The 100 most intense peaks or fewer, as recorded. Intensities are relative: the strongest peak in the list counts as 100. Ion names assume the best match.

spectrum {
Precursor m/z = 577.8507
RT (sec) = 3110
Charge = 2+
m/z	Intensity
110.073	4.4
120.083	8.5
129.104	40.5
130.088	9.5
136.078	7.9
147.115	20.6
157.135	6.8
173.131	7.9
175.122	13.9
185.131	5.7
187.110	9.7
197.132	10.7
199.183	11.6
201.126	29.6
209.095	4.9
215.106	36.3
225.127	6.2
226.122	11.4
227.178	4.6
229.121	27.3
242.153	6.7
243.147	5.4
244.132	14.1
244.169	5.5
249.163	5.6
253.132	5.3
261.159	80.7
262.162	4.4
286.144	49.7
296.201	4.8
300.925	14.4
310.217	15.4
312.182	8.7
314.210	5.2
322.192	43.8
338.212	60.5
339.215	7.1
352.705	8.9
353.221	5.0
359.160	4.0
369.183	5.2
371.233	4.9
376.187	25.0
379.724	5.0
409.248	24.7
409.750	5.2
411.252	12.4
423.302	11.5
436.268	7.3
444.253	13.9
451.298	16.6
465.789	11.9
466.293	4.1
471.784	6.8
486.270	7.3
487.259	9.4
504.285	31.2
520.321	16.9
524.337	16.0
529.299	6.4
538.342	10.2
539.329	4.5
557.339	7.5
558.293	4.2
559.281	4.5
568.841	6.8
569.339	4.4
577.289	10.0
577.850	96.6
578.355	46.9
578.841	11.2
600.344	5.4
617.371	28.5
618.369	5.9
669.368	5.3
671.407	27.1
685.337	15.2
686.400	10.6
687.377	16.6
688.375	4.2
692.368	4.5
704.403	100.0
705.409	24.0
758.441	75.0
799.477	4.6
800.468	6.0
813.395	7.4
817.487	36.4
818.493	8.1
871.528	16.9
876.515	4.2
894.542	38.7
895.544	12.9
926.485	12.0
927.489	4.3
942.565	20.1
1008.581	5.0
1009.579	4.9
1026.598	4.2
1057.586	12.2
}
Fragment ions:
147.115  y1+
261.159  y2+
376.187  y3+
504.285  y4+
617.371  y5+
704.403  y6+
352.705  y6++
817.487  y7+
409.248  y7++
465.789  y8++
225.127  b2+
338.212  b3+
451.298  b4+
894.542  b8+
1008.581  b9+
129.104  y1-H2O+
130.088  y1-NH3+
243.147  y2-H2O+
244.132  y2-NH3+
359.160  y3-NH3+
486.270  y4-H2O+
487.259  y4-NH3+
600.344  y5-NH3+
687.377  y6-NH3+
799.477  y7-H2O+
800.468  y7-NH3+
520.321  b5-H2O+
197.132  a2+
310.217  a3+
423.302  a4+
568.841  prec-H2O++
577.850  prec++
173.131  int(LS-CO)
199.183  int(LL-CO)
201.126  int(LS)
227.178  int(LL)
296.201  int(LLS-H2O)
314.210  int(LLS)
444.253  int(SIKD)
262.162  y2+ isotope
339.215  b3+ isotope
409.750  y7++ isotope
466.293  y8++ isotope
569.339  prec-H2O++ isotope
578.355  prec++ isotope
618.369  y5+ isotope
688.375  y6-NH3+ isotope
705.409  y6+ isotope
818.493  y7+ isotope
895.544  b8+ isotope
1009.579  b9+ isotope
Possible identities:
1. (pyro)-QLLLSIKDNK 99%
Modified residues: cyclisation to pyroglutamate on the N-terminus
Molecular formula: C52H91N13O16
Theoretical neutral mass: 1153.6707 Da
Error: +14.0 ppm
Intensity explained: 62%
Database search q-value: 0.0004
Source protein: Arginine deiminase (arcA, A0AAW8RAT9)
Position in protein: 109-118
Order not shown by the fragments: Q1-L2
Probably co-isolated: VDALSFIVHR (2+, m/z 578.84): y1+ 175.122, b2+ 215.106, b3+ 286.144, y2+ 312.182, y3+ 411.252, y4+ 524.337, y5+ 671.407, y6+ 758.441, y7+ 871.528, y8+ 942.565

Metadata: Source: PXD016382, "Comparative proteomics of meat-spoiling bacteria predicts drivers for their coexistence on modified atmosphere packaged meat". Protease: trypsin. Note that the data were acquired on Q Exactive HF-X with HCD fragmentation.